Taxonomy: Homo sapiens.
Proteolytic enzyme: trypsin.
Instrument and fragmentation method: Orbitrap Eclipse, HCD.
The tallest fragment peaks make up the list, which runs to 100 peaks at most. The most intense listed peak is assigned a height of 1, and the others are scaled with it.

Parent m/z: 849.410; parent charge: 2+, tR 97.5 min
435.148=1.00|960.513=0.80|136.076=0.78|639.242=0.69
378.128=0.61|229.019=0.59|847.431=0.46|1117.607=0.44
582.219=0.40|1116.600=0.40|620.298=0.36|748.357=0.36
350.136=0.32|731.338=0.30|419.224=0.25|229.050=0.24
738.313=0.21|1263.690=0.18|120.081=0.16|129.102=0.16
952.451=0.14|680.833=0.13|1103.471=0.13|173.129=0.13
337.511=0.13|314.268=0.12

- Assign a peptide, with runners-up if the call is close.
  [Acetyl]-GDYGFGVLVQSNTGNK
Certainty: secure, 99%

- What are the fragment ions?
  120.081	imm(F)
129.102	y1-H2O
136.076	imm(Y)
350.136	a3
378.128	b3
419.224	y4
435.148	b4
582.219	b5
620.298	y6
639.242	b6
731.338	y7-NH3
738.313	b7
748.357	y7
847.431	y8
960.513	y9
1116.600	y11
1117.607	y11 13C

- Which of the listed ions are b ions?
  b3, b4, b5, b6 and b7.